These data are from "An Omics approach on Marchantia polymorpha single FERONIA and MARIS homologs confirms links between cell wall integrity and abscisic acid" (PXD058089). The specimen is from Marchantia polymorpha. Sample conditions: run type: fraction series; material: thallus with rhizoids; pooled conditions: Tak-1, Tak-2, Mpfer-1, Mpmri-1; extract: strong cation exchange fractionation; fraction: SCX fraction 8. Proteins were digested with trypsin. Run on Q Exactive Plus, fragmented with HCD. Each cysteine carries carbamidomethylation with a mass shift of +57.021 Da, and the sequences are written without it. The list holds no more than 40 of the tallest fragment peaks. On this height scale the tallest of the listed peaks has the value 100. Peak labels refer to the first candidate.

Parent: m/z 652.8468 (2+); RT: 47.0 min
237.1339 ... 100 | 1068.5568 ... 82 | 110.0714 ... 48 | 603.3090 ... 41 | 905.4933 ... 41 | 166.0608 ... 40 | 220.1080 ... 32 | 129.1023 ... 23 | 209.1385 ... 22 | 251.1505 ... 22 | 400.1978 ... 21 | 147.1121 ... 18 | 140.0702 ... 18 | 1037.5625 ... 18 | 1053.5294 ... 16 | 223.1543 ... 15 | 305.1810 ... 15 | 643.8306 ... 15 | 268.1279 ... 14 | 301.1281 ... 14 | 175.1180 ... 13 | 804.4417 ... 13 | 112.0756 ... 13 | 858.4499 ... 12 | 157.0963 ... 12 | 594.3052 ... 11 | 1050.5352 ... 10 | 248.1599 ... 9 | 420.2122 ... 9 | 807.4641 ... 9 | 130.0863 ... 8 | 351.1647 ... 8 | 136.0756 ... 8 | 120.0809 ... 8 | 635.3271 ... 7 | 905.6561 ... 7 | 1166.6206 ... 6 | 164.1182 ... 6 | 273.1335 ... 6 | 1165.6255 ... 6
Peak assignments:
ion	m/z
y1 +K	147.1121
y2 +T	248.1599
y3 +G	305.1810
y4 +D	420.2122
y8	804.4417
y9 +T	905.4933
y10 +Y	1068.5568
y11^2 +H	603.3090
b2 +VH	237.1339
b3 +Y	400.1978
y1-18	129.1023
y1-17	130.0863
y10-18	1050.5352
y11-18^2	594.3052
a2	209.1385
prec-18^2	643.8306
HY-28 internal	273.1335
HY internal	301.1281
imm. H	110.0714
imm. Y	136.0756
Call: VHYTGTLLDGTK
Posterior probability: 99%
Chemical formula: C58H93N15O19 | Calculated monoisotopic mass: 1303.6772 Da | Precursor mass error: +1.4 ppm | Explained intensity: 65% | Protein match: peptidylprolyl isomerase (AXG93_2490s1560, A0A176W7I9) | Species: Marchantia polymorpha | Measured neutral mass: 1303.679 Da